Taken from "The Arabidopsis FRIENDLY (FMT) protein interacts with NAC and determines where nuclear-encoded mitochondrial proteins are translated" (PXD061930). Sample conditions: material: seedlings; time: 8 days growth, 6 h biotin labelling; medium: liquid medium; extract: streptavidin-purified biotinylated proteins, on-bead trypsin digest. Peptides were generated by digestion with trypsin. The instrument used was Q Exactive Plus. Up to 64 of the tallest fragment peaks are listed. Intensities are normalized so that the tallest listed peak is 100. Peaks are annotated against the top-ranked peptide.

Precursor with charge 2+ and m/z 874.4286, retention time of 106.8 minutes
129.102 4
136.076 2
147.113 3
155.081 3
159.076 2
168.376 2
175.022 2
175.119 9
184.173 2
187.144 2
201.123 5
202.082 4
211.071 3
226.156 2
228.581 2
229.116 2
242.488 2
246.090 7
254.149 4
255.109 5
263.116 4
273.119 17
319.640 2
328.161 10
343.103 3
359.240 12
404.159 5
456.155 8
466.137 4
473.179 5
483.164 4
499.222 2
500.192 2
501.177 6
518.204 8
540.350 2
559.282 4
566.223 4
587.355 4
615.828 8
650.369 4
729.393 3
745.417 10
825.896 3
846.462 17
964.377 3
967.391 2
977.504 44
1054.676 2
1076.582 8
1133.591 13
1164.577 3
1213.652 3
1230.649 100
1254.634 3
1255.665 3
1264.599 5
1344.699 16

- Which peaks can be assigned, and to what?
  y1 +R 175.12
y3 +AI 359.24
y5 +LD 587.36
y7 +GT 745.42
y8 +T 846.46
y9 +M 977.50
y10 +V 1076.58
y11 +G 1133.59
y12 +P 1230.65
y12++ 615.83
y13 +N 1344.70
b2 +AS 159.08
b3 +N 273.12
b4 +M 404.16
b5 +N 518.20
b3-H2O 255.11
b5-H2O 500.19
b5-NH3 501.18
int PG 155.08
int LD-CO 201.12
int SN 202.08
int LD 229.12
int NM 246.09
int PGV 254.15

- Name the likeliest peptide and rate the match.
  1) ASNMNPGVMTGTLDAIR (99%)